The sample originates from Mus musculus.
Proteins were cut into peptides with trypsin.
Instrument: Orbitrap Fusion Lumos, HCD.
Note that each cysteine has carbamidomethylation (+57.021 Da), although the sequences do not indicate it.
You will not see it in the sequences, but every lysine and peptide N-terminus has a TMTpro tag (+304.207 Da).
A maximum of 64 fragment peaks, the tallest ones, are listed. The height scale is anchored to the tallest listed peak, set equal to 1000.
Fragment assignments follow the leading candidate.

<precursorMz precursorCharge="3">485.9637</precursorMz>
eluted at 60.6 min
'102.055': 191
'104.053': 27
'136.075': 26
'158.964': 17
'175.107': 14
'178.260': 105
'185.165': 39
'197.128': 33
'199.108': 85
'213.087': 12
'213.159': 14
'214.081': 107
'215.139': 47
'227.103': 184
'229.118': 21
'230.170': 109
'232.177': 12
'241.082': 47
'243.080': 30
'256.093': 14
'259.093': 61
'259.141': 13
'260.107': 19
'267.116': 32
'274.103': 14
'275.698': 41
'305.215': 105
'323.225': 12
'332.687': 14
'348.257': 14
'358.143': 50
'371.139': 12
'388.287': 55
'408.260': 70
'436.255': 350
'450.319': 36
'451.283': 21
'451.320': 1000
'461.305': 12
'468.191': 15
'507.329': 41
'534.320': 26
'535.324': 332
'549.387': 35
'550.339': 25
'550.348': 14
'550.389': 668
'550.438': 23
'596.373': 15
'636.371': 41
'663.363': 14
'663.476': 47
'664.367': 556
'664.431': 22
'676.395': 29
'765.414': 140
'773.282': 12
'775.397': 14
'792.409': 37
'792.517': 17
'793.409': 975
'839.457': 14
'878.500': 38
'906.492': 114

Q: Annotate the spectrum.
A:
  451.320 y1
  550.389 y2
  275.698 y2^2+
  663.476 y3
  792.517 y4
  436.255 b1
  535.324 b2
  664.367 b3
  793.409 b4
  906.492 b5
  775.397 b4-H2O
  408.260 a1
  507.329 a2
  636.371 a3
  765.414 a4
  878.500 a5
  185.165 int. IV-CO
  213.159 int. IV
  229.118 int. VE
  241.082 int. EE-H2O
  259.093 int. EE
  102.055 E immonium
  104.053 M immonium
  305.215 whole tag

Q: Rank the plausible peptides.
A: MVEEIVK [high, 99%]

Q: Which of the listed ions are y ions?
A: y1, y2, y3 and y4.

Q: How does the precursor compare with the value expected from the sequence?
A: Calc. m/z 485.9627, error +2.0 ppm.

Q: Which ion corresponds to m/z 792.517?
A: Ion: y4. m/z: 792.517. Corresponds to the last 4 residues (EIVK), charge 1+.